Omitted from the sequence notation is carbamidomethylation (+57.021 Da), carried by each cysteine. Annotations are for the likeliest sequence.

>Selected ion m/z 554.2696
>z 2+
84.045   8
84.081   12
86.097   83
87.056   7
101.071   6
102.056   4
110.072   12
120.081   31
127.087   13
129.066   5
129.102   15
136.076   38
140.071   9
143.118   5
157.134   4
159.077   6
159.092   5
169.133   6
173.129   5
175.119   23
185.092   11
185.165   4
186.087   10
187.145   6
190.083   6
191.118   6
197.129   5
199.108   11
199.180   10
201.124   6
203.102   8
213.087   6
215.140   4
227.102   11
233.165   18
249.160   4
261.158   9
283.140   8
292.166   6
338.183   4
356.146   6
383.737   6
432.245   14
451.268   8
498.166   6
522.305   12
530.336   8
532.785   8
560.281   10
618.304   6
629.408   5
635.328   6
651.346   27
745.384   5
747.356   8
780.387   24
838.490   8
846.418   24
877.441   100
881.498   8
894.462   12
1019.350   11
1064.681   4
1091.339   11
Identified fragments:
mz,ion
175.119,y1
338.183,y2
451.268,y3
522.305,y4
651.346,y5
780.387,y6
877.441,y7
213.087,b2-H2O
102.056,a1
203.102,a2
199.108,int TP
227.102,int PE
356.146,int PEE
84.045,Imm-E-H2O
86.097,Imm-L/I
136.076,Imm-Y
Interpretation: ETPEEALYR
ID confidence: confident
Formula: C48H74N12O18; Calculated monoisotopic mass: 1106.5244 Da; Error: +0.2 ppm; Explained intensity: 47%; Cleavages seen: 7 of 8; Protein's organism: Pseudomonas aeruginosa; Order taken from the database: E1-T2

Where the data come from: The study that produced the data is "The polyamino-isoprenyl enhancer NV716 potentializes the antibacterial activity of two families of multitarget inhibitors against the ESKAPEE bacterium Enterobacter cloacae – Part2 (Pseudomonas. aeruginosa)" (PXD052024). organism=Pseudomonas aeruginosa BWHPSA046. Sample details: strain: PAO1; material: total cell lysate; extract: streptavidin enrichment of desthiobiotin-clicked proteins. Proteins were proteolysed with trypsin. For these measurements the instrument was Q Exactive Plus. Note that fragments of known charge are reported as if singly charged.